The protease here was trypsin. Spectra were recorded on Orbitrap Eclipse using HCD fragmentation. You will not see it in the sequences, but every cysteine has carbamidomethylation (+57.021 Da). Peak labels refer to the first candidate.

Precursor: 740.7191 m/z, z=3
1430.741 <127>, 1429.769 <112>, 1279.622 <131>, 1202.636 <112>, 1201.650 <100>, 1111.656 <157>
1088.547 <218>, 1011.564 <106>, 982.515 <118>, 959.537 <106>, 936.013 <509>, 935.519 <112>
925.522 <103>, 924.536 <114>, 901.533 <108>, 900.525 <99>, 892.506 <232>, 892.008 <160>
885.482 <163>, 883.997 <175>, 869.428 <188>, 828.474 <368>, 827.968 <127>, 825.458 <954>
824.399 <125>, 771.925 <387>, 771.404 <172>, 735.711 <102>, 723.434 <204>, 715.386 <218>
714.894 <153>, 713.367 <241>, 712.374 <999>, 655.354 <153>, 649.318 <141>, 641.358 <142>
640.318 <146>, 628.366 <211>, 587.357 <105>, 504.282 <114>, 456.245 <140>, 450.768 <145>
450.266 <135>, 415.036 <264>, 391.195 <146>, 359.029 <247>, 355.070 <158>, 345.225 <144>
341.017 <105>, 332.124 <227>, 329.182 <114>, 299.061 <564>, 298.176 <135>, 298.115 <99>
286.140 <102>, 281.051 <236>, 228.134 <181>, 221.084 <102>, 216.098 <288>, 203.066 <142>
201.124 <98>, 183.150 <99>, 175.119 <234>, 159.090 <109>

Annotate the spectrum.
175.119: y1, 345.225: y3, 587.357: y5, 959.537: y8, 1088.547: y9, 1201.650: y10, 1429.769: y12, 715.386: y12 2+, 771.925: y13 2+, 828.474: y14 2+, 892.506: y15 2+, 936.013: y16 2+, 203.066: b2, 883.997: y15-NH3 2+, 332.124: b3-H2O, 329.182: internal SQL

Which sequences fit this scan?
{"DSFSQLIN(+0.98)LLEEKDLEAVR": 0.95}

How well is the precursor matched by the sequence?
The error is +1.5 ppm relative to the theoretical m/z of 740.7180.

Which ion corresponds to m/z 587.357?
That's y5 at m/z 587.357, in other words the last 5 residues (LEAVR), charge 1+.

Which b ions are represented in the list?
b2.

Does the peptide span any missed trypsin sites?
Yes, 1: after K13.